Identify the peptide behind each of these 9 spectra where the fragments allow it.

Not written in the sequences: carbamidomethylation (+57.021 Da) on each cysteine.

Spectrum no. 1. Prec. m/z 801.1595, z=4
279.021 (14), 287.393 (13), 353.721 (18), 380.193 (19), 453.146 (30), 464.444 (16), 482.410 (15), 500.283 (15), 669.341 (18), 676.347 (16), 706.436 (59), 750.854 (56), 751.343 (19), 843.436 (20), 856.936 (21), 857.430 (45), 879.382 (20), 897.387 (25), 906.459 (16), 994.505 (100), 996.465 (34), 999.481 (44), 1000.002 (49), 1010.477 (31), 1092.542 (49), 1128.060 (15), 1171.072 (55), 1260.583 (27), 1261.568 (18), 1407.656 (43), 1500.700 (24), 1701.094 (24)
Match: AVFTVETISAGQGEVLVYVEDPAGHREEAK
Assignment confidence: 60%
Other possibilities: anything else 40%
Ions assigned: 994.505 y9, 1500.700 y13, 750.854 y13++, 856.936 y15++, 906.459 y16++, 999.481 y18++, 1171.072 y22++, 500.283 b5-H2O

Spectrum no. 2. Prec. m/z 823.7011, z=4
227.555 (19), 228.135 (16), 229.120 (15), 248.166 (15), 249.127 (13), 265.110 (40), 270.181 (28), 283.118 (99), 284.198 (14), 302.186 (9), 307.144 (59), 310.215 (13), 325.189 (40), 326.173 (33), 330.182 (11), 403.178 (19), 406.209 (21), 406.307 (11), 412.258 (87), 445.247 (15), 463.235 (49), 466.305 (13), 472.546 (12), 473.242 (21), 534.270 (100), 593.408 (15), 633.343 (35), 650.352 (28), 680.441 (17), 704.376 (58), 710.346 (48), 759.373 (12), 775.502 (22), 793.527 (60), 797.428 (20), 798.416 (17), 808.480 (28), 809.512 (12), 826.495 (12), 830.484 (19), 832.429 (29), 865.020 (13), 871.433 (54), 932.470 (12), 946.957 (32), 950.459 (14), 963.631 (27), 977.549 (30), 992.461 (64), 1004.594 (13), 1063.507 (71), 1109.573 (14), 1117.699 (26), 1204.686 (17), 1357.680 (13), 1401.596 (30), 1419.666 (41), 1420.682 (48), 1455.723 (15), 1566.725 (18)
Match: GLLPLVSILGLPNLPIDFPTSAACQAVAGVCK
Assignment confidence: 99%
Error: -0.5 ppm; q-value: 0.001; Protein: E3 ubiquitin-protein ligase HUWE1 isoform X1 (huwe1, A0AC58IK23); Protein positions: 831-862
Ions assigned: 307.144 y2, 406.209 y3, 463.235 y4, 534.270 y5, 633.343 y6, 704.376 y7, 832.429 y8, 992.461 y9, 1063.507 y10, 1419.666 y14, 710.346 y14++, 1566.725 y15, 284.198 b3, 593.408 b6, 680.441 b7, 793.527 b8, 963.631 b10, 775.502 b8-H2O, 228.135 internal-NL, 229.120 internal-ID, 310.215 internal-PLV, 325.189 internal-LPN, 326.173 internal-PID, 473.242 internal-PIDF, 650.352 internal-PNLPID

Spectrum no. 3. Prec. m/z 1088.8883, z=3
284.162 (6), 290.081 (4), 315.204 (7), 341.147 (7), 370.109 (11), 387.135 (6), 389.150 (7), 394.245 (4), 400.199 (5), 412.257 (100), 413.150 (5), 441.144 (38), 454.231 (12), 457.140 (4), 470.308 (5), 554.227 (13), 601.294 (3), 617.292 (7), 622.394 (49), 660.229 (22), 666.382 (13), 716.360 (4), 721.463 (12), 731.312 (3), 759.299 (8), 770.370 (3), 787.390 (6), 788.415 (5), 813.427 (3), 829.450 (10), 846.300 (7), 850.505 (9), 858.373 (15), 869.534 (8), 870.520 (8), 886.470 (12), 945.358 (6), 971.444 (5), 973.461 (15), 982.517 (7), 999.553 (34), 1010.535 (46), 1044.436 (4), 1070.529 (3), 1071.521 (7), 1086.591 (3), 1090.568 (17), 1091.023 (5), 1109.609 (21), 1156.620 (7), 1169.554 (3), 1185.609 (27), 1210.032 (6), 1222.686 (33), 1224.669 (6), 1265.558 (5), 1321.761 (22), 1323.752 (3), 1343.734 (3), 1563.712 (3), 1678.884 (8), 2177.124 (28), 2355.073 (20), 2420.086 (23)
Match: VLPENIYGIGEPCETGDVVLVCEVPLPPAK
Assignment confidence: 90%
Error: -0.8 ppm; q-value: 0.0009; Protein: Titin isoform X1 (ttn.1, A0AC58GHJ4); Protein positions: 23952-23981
Ions assigned: 315.204 y3, 412.257 y4, 622.394 y6, 721.463 y7, 850.505 y8, 1010.535 y9, 1109.609 y10, 1222.686 y11, 1321.761 y12, 666.382 b6, 829.450 b7, 886.470 b8, 999.553 b9, 1185.609 b11, 394.245 y4-H2O, 290.081 internal-CE, 341.147 internal-PEN, 387.135 internal-EPC, 389.150 internal-VCE, 454.231 internal-LPEN, 617.292 internal-PENIY, 660.229 internal-PCETGD

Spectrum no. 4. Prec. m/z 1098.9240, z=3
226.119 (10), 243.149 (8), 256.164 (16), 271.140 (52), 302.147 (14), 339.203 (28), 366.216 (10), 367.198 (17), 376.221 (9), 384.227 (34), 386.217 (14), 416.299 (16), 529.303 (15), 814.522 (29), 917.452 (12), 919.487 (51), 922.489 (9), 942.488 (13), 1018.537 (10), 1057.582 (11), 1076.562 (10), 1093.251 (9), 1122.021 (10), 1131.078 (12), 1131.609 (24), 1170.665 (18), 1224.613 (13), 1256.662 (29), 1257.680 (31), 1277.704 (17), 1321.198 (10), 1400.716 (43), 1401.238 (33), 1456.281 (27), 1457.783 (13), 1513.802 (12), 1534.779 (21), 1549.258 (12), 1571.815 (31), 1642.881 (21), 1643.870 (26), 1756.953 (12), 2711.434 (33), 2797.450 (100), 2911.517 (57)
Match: QAAIISAEGDSQAALLIANSLAEAGDGLVELRK
Assignment confidence: 90%
Error: +1.1 ppm; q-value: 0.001; Protein: Prohibitin 1 isoform X1 (phb, A0AC58IDC6); Protein positions: 207-239
Ions assigned: 416.299 y3, 814.522 y7, 1057.582 y10, 529.303 y10++, 1257.680 y12, 1457.783 y14, 1571.815 y15, 1642.881 y16, 2711.434 y27, 2911.517 y29, 1456.281 y29++, 271.140 b3, 384.227 b4, 366.216 b4-H2O, 367.198 b4-NH3, 243.149 a3, 1093.251 parent-NH3+++, 256.164 internal-AAI, 1643.870 y16 iso1

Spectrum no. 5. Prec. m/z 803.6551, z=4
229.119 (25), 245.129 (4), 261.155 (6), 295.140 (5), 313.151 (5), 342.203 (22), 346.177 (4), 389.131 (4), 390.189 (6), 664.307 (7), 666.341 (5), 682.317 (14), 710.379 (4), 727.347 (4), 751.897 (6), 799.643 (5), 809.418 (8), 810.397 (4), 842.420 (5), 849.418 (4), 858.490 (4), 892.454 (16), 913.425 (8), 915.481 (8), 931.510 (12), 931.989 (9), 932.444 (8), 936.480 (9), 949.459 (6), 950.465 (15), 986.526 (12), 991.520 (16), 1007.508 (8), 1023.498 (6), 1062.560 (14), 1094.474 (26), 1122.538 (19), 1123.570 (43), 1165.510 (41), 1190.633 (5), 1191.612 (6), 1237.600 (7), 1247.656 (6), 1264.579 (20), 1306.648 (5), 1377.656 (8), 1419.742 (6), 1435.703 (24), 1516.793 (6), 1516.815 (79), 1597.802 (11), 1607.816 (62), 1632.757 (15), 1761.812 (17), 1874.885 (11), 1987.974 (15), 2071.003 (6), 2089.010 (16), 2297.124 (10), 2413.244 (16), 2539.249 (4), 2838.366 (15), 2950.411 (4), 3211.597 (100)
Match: RIGENAEAERDIYDELLTHAEIQGNINK
Assignment confidence: 90%
Error: +0.2 ppm; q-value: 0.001; Protein: Ras GTPase-activating-like protein IQGAP1 isoform X1 (iqgap1, A0AC58FXE0); Protein positions: 274-301
Ions assigned: 261.155 y2, 915.481 y8, 986.526 y9, 1123.570 y10, 1632.757 b14, 1761.812 b15, 1874.885 b16, 1987.974 b17, 2089.010 b18, 2297.124 b20, 2539.249 b22, 2838.366 b25, 2071.003 b18-H2O, 3211.597 parent

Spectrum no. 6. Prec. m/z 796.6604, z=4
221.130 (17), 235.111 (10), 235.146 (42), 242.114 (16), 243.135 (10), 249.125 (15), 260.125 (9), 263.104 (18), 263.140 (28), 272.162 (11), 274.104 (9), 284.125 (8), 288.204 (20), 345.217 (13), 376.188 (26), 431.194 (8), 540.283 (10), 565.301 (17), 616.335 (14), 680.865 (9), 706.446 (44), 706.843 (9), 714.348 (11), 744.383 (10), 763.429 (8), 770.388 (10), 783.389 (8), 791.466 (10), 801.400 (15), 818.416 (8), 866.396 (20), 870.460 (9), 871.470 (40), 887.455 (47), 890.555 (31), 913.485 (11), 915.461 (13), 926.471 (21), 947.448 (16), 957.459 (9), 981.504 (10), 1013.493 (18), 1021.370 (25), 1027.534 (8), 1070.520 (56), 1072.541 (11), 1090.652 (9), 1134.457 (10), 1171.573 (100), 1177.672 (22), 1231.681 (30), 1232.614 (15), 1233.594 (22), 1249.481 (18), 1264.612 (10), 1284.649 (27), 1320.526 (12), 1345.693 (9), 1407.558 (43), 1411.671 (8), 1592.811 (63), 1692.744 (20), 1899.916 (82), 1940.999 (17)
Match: VYAELTVTHTQPGEFLLITGSGSELHDLR
Assignment confidence: 90%
Error: -3.9 ppm; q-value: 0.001; Protein: Dimethylglycine dehydrogenase, mitochondrial (dmgdh, A0AC58IBU5); Protein positions: 575-603
Ions assigned: 288.204 y2, 540.283 y4, 926.471 y8, 1013.493 y9, 1070.520 y10, 1171.573 y11, 1284.649 y12, 1940.999 y18, 263.140 b2, 913.485 y17-H2O++, 235.146 a2, 272.162 internal-ITG, 274.104 internal-GSE, 284.125 internal-PGE, 431.194 internal-PGEF

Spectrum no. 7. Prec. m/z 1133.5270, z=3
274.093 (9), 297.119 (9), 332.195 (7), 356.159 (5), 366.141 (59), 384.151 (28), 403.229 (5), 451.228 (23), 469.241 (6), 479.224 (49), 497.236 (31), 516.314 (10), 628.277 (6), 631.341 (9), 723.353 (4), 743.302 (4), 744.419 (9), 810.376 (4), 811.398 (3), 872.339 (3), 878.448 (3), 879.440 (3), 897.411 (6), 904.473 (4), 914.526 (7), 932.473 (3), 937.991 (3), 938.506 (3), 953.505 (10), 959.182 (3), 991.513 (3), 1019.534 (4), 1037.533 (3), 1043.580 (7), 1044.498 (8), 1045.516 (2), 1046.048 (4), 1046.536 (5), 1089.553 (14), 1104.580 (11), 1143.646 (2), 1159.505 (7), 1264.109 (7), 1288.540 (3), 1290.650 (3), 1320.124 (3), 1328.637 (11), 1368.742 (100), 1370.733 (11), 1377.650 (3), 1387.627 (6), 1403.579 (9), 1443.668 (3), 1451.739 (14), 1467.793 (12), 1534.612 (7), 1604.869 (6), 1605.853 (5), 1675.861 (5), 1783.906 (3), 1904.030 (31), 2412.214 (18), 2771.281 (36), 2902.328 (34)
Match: [Gln->pyro-Glu]-QANSLMDEDFSSSEAQAHVPEVEGILDLAGGAK
Assignment confidence: 99%
Error: -0.8 ppm; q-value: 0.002; Protein: Reticulon (rtn4a, Q4G5W2); Protein positions: 27-59
Ions assigned: 332.195 y4, 403.229 y5, 516.314 y6, 631.341 y7, 744.419 y8, 914.526 y10, 1043.580 y11, 1368.742 y14, 1467.793 y15, 1604.869 y16, 937.991 y19++, 1046.048 y21++, 1089.553 y22++, 2412.214 y24, 1264.109 y25++, 1328.637 y26++, 2771.281 y27, 2902.328 y28, 297.119 b3, 384.151 b4, 497.236 b5, 628.277 b6, 743.302 b7, 872.339 b8, 1037.533 y21-NH3++, 1320.124 y26-NH3++, 1377.650 y27-NH3++, 366.141 b4-H2O, 479.224 b5-H2O, 469.241 a5

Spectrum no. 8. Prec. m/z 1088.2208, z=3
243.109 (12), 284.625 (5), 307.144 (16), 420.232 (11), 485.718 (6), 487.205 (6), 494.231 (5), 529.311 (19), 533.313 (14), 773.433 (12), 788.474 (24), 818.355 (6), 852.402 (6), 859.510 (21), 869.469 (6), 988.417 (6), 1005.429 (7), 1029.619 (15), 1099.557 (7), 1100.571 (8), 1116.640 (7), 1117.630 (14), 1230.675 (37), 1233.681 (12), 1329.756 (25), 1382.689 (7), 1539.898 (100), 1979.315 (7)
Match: NQADFSTASTTILDEEPIVNSGLAAALLLCK
Assignment confidence: 90%
Error: -1.0 ppm; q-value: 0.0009; Protein: Spliceosome-associated factor 1, recruiter of U4/U6.U5 tri-snRNP (sart1, Q6DG11); Protein positions: 593-623
Ions assigned: 307.144 y2, 420.232 y3, 533.313 y4, 788.474 y7, 859.510 y8, 1029.619 y10, 1116.640 y11, 1230.675 y12, 1329.756 y13, 1539.898 y15, 243.109 b2, 1005.429 b10-H2O, 487.205 internal-LDEE

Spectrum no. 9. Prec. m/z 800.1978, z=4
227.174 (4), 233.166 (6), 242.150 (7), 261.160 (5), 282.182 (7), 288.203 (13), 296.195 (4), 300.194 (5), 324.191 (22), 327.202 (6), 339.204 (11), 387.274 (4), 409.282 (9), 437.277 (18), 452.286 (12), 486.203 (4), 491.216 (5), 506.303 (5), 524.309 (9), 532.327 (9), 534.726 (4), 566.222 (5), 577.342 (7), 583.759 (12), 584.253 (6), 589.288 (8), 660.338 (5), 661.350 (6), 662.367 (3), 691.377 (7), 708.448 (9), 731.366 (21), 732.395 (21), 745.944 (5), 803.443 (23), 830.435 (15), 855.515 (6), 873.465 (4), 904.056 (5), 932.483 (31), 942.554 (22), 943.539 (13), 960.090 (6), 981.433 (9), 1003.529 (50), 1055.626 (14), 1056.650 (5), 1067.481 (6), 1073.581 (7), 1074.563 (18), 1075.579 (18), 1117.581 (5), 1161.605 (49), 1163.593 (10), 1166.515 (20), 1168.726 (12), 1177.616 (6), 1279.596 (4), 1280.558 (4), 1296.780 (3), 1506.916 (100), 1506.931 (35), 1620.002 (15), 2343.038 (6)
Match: VPHCVDCLQGILSVIPLQLLSFHLAVLR
Assignment confidence: 90%
Error: +0.1 ppm; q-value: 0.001; Protein: Glutamine--fructose-6-phosphate aminotransferase [isomerizing] 1 isoform X1 (gfpt1, A0AC58G7W6); Protein positions: 638-665
Ions assigned: 288.203 y2, 387.274 y3, 708.448 y6, 855.515 y7, 942.554 y8, 1055.626 y9, 1168.726 y10, 1296.780 y11, 1506.916 y13, 1620.002 y14, 960.090 y17++, 981.433 b8, 491.216 b8++, 1166.515 b10, 583.759 b10++, 1279.596 b11, 731.366 b13-H2O++, 282.182 internal-LSV-H2O, 300.194 internal-LSV, 339.204 internal-PLQ, 452.286 internal-IPLQ

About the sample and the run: The sample originates from Danio rerio. Digestion was done with trypsin. Note that the instrument was Q Exactive HF. Processing: isotope clusters collapsed and converted to charge 1; other peaks left as measured.